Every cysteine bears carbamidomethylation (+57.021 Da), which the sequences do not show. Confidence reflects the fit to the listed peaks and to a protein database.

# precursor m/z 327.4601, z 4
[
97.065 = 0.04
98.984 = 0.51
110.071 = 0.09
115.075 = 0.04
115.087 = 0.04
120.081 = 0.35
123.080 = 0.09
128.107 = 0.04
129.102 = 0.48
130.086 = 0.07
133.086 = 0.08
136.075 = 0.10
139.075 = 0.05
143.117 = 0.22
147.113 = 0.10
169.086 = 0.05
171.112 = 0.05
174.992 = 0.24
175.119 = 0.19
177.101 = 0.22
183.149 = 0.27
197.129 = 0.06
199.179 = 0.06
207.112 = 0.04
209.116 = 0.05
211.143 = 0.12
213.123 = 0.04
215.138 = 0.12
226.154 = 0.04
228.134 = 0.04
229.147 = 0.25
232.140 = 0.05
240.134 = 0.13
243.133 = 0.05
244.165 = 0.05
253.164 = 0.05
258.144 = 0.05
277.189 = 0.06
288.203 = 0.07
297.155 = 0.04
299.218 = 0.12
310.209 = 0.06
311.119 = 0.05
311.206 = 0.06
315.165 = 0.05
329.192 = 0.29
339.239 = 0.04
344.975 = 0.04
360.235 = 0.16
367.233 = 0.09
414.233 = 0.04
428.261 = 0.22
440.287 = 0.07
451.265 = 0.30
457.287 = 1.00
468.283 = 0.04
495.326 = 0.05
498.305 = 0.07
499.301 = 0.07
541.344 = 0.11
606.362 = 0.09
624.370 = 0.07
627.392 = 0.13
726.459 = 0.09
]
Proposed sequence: LEKPIVGIPGRK
How sure: very high, 99%
Modifications: none | Matched intensity: 34% | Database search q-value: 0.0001 | Protein match: Copine-8 (Cpne8, Q9DC53) | Species: Mus musculus | Order taken from the database: L1-E2, K3-P4, G7-I8, G10-R11
Peak annotations:
[
97.065 = 0.04 [?]
98.984 = 0.51 [?]
110.071 = 0.09 [?]
115.075 = 0.04 [?]
115.087 = 0.04 [?]
120.081 = 0.35 [?]
123.080 = 0.09 [?]
128.107 = 0.04 [?]
129.102 = 0.48 [y1-H2O]
130.086 = 0.07 [y1-NH3]
133.086 = 0.08 [?]
136.075 = 0.10 [?]
139.075 = 0.05 [?]
143.117 = 0.22 [?]
147.113 = 0.10 [y1]
169.086 = 0.05 [?]
171.112 = 0.05 [?]
174.992 = 0.24 [?]
175.119 = 0.19 [?]
177.101 = 0.22 [?]
183.149 = 0.27 [?]
197.129 = 0.06 [?]
199.179 = 0.06 [?]
207.112 = 0.04 [?]
209.116 = 0.05 [?]
211.143 = 0.12 [?]
213.123 = 0.04 [?]
215.138 = 0.12 [a2]
226.154 = 0.04 [?]
228.134 = 0.04 [?]
229.147 = 0.25 [y4^2+]
232.140 = 0.05 [?]
240.134 = 0.13 [?]
243.133 = 0.05 [b2]
244.165 = 0.05 [?]
253.164 = 0.05 [?]
258.144 = 0.05 [?]
277.189 = 0.06 [?]
288.203 = 0.07 [?]
297.155 = 0.04 [?]
299.218 = 0.12 [?]
310.209 = 0.06 [?]
311.119 = 0.05 [?]
311.206 = 0.06 [?]
315.165 = 0.05 [?]
329.192 = 0.29 [?]
339.239 = 0.04 [KPI internal]
344.975 = 0.04 [?]
360.235 = 0.16 [y3]
367.233 = 0.09 [PIVG internal]
414.233 = 0.04 [?]
428.261 = 0.22 [?]
440.287 = 0.07 [a4]
451.265 = 0.30 [?]
457.287 = 1.00 [y4]
468.283 = 0.04 [b4]
495.326 = 0.05 [?]
498.305 = 0.07 [?]
499.301 = 0.07 [?]
541.344 = 0.11 [?]
606.362 = 0.09 [?]
624.370 = 0.07 [?]
627.392 = 0.13 [y6]
726.459 = 0.09 [y7]
]

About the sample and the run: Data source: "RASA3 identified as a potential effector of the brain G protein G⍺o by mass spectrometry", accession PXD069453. The sample material stems from Mus musculus. The sample: material: whole brain lysate immunoprecipitate; treatment: anti-Gαo IP, GTPγS; dose: 100 µM nucleotide; extract: gel plug in-gel tryptic digest. The digestion used trypsin. Instrument: Q Exactive Plus.